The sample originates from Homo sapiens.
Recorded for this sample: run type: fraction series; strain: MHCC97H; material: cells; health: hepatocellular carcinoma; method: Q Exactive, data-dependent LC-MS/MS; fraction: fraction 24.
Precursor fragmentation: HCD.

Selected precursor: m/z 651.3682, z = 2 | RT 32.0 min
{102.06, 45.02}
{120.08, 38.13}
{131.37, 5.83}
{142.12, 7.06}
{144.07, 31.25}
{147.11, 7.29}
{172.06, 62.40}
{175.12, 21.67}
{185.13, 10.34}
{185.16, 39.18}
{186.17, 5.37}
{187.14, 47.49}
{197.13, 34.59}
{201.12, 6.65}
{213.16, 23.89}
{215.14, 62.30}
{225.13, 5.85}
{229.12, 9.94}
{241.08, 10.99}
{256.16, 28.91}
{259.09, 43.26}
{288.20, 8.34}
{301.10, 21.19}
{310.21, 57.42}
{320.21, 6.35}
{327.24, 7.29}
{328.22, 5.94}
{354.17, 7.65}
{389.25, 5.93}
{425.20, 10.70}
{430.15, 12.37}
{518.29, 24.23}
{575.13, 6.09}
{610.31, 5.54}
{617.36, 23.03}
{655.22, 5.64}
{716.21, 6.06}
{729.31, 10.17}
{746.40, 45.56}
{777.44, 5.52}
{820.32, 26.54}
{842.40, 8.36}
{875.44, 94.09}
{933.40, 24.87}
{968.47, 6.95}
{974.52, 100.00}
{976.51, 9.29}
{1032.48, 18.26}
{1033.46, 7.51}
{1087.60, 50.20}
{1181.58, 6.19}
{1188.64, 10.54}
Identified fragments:
ion	m/z
y1 +R	175.12
y2 +L	288.20
y3 +T	389.25
y4 +E	518.29
y5 +V	617.36
y6 +E	746.40
y7 +E	875.44
y8 +V	974.52
y9 +I	1087.60
y10 +T	1188.64
b2 +IT	215.14
b3 +I	328.22
b2-H2O	197.13
b3-H2O	310.21
a2	187.14
int. IV-CO	185.16
int. VE-CO	201.12
int. IV	213.16
int. VE	229.12
int. EE-H2O	241.08
int. EE	259.09
E immonium	102.06
int. IV-CO 13C	186.17
Leading candidate: ITIVEEVETLR
Reliability: very high, 99%
PTMs: none
Chemical formula: C57H100N14O20
Theoretical neutral mass: 1300.7238 Da
Error: -1.5 ppm
Explained intensity: 65%
Backbone bonds with an ion: 10 of 10
Species: Homo sapiens
Observed mass: 1300.722 Da